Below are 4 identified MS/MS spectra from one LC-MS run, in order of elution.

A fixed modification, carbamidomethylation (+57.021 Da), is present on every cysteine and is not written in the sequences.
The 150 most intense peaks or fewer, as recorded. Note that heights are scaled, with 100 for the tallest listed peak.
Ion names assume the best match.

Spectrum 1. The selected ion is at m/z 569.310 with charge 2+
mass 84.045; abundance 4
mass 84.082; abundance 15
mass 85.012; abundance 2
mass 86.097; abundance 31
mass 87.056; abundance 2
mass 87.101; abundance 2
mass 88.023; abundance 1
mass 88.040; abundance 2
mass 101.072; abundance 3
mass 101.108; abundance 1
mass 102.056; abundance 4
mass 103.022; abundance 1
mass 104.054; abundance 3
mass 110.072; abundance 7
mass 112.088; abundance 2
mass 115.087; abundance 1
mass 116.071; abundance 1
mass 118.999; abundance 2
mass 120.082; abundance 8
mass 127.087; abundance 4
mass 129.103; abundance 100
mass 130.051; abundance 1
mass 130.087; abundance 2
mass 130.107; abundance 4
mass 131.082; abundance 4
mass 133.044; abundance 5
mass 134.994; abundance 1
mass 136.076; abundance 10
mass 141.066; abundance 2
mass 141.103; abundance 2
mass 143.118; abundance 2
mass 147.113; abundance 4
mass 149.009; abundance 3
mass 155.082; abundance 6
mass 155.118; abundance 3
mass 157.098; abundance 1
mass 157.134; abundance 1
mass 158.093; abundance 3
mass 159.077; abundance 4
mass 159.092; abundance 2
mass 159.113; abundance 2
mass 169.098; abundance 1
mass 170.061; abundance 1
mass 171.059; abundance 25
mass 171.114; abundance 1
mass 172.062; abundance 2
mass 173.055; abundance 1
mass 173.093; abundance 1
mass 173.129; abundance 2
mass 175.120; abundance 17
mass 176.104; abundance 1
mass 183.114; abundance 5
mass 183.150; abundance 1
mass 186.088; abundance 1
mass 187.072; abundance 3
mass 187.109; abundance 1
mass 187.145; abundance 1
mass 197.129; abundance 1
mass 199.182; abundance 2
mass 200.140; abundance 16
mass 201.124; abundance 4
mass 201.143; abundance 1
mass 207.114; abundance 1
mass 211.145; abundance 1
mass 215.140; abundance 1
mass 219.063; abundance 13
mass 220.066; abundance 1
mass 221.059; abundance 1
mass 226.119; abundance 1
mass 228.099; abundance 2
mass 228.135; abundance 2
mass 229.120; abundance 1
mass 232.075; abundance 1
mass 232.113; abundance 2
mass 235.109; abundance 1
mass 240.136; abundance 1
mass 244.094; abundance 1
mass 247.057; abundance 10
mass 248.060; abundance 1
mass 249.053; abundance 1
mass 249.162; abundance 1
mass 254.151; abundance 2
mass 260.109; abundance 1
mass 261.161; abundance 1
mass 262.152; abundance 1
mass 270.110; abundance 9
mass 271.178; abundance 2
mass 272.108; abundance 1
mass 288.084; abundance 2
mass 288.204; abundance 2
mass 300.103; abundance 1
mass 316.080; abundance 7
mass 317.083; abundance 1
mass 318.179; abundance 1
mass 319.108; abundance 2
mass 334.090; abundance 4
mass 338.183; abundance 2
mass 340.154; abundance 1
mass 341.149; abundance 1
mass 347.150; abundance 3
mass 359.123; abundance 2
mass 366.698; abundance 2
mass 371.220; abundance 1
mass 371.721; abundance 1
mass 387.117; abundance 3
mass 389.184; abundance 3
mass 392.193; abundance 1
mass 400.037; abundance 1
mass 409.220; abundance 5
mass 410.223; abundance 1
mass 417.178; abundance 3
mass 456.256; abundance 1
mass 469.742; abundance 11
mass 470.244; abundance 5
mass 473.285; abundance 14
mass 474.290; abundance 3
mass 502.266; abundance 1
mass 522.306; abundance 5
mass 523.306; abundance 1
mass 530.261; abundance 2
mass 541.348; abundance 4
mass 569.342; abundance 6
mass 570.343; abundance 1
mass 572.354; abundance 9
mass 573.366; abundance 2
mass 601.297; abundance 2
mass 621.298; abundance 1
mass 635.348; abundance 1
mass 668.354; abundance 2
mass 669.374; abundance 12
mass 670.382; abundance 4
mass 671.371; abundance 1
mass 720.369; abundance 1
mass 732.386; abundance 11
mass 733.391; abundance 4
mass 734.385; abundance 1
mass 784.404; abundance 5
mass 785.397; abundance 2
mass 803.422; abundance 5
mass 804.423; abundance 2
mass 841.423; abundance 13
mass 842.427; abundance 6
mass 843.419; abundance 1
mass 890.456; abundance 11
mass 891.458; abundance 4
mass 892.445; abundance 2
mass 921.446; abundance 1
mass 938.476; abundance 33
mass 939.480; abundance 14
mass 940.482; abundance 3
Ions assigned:
175.120 y1+
338.183 y2+
409.220 y3+
522.306 y4+
669.374 y5+
784.404 y6+
841.423 y7+
938.476 y8+
469.742 y8++
200.140 b2+
158.093 y1-NH3+
392.193 y3-NH3+
921.446 y8-NH3+
183.114 b2-NH3+
226.119 b5-H2O++
270.110 internal-PGD
417.178 internal-PGDF
530.261 internal-PGDFL
601.297 internal-PGDFLA
84.082 immonium K-NH3
86.097 immonium L/I
88.040 immonium D
101.108 immonium K
112.088 immonium R-NH3
120.082 immonium F
136.076 immonium Y
87.101 immonium L/I 13C
201.143 b2+ 13C
410.223 y3+ 13C
470.244 y8++ 13C
523.306 y4+ 13C
670.382 y5+ 13C
842.427 y7+ 13C
939.480 y8+ 13C
940.482 y8+ 13C2
Putative peptide: AKPGDFLAYR
ID confidence: 99%
Also possible: nothing close
Monoisotopic mass: 1136.5978 Da | Backbone bonds with an ion: 8 of 9 | Measured neutral mass: 1136.605 Da

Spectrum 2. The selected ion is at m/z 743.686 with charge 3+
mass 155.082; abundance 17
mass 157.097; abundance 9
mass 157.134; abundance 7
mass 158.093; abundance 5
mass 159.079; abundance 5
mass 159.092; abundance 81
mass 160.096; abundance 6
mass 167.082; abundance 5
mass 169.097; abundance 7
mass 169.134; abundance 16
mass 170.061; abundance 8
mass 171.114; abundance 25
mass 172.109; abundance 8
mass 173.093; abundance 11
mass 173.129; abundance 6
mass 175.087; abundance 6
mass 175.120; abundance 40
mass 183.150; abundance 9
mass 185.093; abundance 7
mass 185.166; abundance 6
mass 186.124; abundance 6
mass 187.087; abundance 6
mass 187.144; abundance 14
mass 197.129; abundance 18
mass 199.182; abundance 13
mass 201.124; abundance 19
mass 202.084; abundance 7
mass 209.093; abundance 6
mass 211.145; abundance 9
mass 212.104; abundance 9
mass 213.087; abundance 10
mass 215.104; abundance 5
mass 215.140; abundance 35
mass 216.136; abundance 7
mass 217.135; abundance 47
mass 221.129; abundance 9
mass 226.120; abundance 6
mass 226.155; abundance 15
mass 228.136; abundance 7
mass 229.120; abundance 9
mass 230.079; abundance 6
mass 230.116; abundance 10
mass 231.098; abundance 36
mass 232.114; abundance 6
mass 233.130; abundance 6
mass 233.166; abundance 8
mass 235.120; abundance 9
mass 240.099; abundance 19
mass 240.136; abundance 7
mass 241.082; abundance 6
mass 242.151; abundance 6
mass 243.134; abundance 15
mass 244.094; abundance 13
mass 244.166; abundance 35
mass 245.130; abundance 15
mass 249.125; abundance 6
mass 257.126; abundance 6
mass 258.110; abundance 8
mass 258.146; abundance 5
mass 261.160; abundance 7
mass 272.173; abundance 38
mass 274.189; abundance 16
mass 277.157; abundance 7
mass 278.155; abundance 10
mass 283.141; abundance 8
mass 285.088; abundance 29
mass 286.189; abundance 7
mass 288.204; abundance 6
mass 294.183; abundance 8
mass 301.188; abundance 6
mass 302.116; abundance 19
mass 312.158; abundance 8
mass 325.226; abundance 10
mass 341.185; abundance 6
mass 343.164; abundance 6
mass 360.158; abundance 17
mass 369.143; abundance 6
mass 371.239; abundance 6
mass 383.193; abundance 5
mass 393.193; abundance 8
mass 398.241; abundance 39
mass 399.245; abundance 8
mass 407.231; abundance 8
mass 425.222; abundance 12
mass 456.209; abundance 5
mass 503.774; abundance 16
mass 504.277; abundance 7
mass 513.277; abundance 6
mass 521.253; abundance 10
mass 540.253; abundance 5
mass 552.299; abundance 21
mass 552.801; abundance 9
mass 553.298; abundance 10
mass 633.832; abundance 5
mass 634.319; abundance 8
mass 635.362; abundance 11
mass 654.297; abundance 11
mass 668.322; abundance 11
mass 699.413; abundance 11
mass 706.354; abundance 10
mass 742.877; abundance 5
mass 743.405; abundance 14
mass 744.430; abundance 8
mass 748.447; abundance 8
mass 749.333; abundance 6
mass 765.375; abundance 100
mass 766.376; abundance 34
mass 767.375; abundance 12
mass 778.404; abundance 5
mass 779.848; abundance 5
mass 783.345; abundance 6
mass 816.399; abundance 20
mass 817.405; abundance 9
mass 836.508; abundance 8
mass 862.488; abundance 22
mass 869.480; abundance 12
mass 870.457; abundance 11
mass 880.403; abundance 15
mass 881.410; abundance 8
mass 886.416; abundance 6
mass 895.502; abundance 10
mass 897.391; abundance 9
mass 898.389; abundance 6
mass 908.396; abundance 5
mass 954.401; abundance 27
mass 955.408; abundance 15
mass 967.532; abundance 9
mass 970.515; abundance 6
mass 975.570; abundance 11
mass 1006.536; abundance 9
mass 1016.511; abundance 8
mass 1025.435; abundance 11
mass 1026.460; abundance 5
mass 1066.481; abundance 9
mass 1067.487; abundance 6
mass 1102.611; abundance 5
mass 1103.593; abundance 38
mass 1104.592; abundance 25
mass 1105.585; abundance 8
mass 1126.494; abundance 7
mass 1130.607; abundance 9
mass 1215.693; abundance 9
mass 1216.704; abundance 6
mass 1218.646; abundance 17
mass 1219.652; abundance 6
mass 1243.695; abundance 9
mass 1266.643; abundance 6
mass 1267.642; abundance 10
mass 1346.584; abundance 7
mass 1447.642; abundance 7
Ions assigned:
278.155 y2+
425.222 y3+
540.253 y4+
654.297 y5+
783.345 y6+
897.391 y7+
954.401 y8+
1025.435 y9+
1126.494 y10+
1346.584 y12+
1447.642 y13+
886.416 y16++
157.097 b2+
779.848 y14-NH3++
159.092 immonium W
160.096 immonium W 13C
898.389 y7+ 13C
955.408 y8+ 13C
Putative peptide: GVWDPVKTGYTAGNENDFMK
ID confidence: 90%
Also possible: nothing close
Monoisotopic mass: 2228.0208 Da | Backbone bonds with an ion: 13 of 19 | Measured neutral mass: 2228.036 Da

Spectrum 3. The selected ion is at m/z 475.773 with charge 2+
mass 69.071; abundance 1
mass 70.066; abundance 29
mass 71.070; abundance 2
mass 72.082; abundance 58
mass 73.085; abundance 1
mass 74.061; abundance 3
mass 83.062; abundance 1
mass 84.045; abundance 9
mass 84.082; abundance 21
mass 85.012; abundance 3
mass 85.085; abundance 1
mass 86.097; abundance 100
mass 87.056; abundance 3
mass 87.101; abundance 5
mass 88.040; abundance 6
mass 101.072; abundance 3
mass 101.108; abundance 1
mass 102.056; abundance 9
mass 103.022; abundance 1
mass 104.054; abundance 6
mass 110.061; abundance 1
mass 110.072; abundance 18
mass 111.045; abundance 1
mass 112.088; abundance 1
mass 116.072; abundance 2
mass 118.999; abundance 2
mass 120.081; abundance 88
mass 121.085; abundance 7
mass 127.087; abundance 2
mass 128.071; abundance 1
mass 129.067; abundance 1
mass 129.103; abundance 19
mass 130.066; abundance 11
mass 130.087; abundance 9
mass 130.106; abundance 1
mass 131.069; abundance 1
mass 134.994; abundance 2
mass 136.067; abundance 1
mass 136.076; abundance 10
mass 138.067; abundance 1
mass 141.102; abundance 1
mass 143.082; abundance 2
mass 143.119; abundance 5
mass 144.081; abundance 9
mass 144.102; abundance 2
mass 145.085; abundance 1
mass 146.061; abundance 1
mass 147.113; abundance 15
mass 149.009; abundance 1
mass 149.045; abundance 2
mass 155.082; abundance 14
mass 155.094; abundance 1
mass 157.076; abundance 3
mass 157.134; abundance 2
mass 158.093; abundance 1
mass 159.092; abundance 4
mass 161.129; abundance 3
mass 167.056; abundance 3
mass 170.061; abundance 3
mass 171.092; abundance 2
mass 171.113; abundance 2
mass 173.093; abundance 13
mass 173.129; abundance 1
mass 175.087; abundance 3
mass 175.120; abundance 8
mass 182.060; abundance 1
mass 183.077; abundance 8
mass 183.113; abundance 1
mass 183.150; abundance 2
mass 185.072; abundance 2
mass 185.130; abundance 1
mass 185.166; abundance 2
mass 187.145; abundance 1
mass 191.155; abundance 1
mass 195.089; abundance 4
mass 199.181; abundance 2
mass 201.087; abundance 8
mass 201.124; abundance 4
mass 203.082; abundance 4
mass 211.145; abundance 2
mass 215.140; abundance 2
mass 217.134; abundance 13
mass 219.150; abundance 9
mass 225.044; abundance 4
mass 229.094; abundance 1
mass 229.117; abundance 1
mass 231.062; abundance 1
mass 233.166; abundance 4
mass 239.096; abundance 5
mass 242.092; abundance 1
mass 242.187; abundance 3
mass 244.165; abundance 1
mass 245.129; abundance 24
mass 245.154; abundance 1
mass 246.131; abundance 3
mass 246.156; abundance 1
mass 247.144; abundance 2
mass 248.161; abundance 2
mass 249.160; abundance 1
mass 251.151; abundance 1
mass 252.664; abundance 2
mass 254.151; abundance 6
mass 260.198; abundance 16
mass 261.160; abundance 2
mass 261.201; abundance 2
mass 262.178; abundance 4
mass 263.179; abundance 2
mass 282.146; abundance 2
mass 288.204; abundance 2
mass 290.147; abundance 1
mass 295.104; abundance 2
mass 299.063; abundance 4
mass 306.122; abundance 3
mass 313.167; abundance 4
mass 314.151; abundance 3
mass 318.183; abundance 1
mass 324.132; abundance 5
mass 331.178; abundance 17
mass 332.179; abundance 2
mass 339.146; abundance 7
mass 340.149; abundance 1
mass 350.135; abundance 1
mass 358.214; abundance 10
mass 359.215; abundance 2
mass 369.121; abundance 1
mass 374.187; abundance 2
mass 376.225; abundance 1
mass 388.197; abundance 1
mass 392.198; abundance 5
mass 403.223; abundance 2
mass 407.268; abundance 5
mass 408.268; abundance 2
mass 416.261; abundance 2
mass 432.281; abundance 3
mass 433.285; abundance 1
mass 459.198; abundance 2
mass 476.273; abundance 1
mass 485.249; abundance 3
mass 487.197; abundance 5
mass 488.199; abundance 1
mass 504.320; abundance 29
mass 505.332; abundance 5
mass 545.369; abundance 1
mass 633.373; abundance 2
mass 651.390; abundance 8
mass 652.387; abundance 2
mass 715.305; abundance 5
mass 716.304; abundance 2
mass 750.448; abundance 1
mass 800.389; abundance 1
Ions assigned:
147.113 y1+
260.198 y2+
407.268 y3+
504.320 y4+
252.664 y4++
651.390 y5+
201.087 b2+
129.103 y1-H2O+
130.087 y1-NH3+
242.187 y2-H2O+
183.077 b2-H2O+
282.146 b3-H2O+
102.056 a1+
173.093 a2+
143.119 internal-AV-CO
171.113 internal-AV
217.134 internal-FP-CO
219.150 internal-VF-CO
233.166 internal-FL-CO
245.129 internal-FP
247.144 internal-VF
261.160 internal-FL
318.183 internal-AVF
358.214 internal-PFL
392.198 internal-FPF
70.066 immonium P
72.082 immonium V
84.045 immonium E-H2O
84.082 immonium K-NH3
86.097 immonium L/I
101.108 immonium K
120.081 immonium F
71.070 immonium P 13C
73.085 immonium V 13C
85.085 immonium K-NH3 13C
87.101 immonium L/I 13C
121.085 immonium F 13C
130.106 y1-H2O+ 13C
246.131 internal-FP 13C
261.201 y2+ 13C
359.215 internal-PFL 13C
408.268 y3+ 13C
652.387 y5+ 13C
Putative peptide: EAVFPFLK
ID confidence: 90%
Also possible: EAVFPFIK - 10%
These differ only by I and L, which have the same mass.
Monoisotopic mass: 949.5273 Da | Backbone bonds with an ion: 6 of 7 | Measured neutral mass: 949.531 Da

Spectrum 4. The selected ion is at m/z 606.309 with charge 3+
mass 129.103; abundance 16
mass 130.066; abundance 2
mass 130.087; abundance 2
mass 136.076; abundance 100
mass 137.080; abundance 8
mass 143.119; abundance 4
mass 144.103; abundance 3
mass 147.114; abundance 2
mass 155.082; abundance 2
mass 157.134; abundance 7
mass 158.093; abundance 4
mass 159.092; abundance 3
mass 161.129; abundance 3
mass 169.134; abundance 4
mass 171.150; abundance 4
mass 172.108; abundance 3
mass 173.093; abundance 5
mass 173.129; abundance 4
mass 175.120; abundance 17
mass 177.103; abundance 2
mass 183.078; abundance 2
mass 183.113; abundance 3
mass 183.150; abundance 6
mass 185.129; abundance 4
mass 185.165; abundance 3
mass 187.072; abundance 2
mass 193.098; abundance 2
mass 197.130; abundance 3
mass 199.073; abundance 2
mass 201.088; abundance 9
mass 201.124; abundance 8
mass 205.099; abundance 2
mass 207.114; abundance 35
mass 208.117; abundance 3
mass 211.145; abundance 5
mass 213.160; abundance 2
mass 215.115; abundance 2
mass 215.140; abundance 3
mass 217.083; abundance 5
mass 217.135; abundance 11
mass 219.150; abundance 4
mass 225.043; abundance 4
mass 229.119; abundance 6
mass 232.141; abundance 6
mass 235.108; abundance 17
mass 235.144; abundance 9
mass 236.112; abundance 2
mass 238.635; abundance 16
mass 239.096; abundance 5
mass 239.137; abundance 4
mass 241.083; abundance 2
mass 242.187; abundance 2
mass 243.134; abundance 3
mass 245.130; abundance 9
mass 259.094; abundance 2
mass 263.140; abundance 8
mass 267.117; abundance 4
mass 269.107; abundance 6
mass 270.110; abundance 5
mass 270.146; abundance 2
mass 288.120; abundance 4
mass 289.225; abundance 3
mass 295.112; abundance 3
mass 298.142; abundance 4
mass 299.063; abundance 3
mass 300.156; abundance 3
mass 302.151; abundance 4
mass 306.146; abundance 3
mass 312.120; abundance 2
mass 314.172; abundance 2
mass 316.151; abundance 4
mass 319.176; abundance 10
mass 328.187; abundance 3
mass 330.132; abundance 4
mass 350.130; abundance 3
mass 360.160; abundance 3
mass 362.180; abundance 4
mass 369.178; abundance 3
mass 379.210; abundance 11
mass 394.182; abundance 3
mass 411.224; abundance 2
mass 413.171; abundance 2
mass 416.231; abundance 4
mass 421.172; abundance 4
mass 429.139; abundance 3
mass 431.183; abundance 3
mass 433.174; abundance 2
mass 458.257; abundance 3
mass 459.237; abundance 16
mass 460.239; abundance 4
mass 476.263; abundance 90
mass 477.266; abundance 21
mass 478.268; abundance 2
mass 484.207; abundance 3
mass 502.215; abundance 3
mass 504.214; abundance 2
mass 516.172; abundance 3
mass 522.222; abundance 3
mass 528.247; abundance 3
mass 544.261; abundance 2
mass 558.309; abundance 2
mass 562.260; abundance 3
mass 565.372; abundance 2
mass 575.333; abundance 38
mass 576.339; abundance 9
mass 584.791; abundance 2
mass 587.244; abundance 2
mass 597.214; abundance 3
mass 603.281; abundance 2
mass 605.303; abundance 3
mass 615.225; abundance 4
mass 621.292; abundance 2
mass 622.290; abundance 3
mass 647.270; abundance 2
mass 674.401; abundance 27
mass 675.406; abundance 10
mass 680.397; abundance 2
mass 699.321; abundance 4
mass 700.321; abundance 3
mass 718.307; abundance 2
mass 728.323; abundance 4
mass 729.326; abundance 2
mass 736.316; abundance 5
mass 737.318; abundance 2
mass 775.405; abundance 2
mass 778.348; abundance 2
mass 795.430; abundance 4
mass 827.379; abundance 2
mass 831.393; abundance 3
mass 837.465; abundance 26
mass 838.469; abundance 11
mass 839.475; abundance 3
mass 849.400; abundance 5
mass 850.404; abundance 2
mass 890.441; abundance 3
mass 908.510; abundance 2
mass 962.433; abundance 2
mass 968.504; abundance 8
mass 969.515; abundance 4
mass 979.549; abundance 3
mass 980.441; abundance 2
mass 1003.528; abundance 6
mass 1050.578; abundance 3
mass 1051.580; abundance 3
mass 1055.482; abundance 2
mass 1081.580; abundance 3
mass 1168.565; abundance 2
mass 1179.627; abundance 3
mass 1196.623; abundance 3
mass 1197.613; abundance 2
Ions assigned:
175.120 y1+
232.141 y2+
379.210 y3+
476.263 y4+
238.635 y4++
575.333 y5+
674.401 y6+
837.465 y7+
968.504 y8+
1081.580 y9+
1196.623 y10+
235.108 b2+
306.146 b3+
421.172 b4+
522.222 b5+
621.292 b6+
736.316 b7+
849.400 b8+
980.441 b9+
158.093 y1-NH3+
215.115 y2-NH3+
362.180 y3-NH3+
459.237 y4-NH3+
558.309 y5-NH3+
504.214 b5-H2O+
603.281 b6-H2O+
718.307 b7-H2O+
831.393 b8-H2O+
962.433 b9-H2O+
207.114 a2+
169.134 internal-VP-CO
173.129 internal-TV-CO
177.103 internal-FG-CO
183.113 internal-TV-H2O
187.072 internal-AD
197.130 internal-VP
199.073 internal-DT-H2O
201.124 internal-TV
205.099 internal-FG
217.083 internal-DT
217.135 internal-PF-CO
229.119 internal-DL
235.144 internal-YV-CO
245.130 internal-PF
263.140 internal-YV
267.117 internal-MY-CO
270.110 internal-ADT-H2O
288.120 internal-ADT
295.112 internal-MY
298.142 internal-DTV-H2O
302.151 internal-PFG
316.151 internal-DTV
328.187 internal-VDL
360.160 internal-DLM
394.182 internal-MYV
136.076 immonium Y
137.080 immonium Y 13C
208.117 a2+ 13C
236.112 b2+ 13C
239.137 y4++ 13C
460.239 y4-NH3+ 13C
477.266 y4+ 13C
478.268 y4+ 13C2
576.339 y5+ 13C
675.406 y6+ 13C
737.318 b7+ 13C
838.469 y7+ 13C
839.475 y7+ 13C2
850.404 b8+ 13C
969.515 y8+ 13C
Putative peptide: AYADTVDLMYVVPFGR
ID confidence: 99%
Also possible: nothing close
Monoisotopic mass: 1815.8866 Da | Backbone bonds with an ion: 14 of 15 | Measured neutral mass: 1815.905 Da

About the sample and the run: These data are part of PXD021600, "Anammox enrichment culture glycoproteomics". Species in the dataset: Candidatus Kuenenia stuttgartensis and Candidatus Brocadia sapporoensis. Sample conditions: material: enrichment culture biomass. The digesting enzyme was trypsin. Instrument and fragmentation method: Q Exactive, HCD.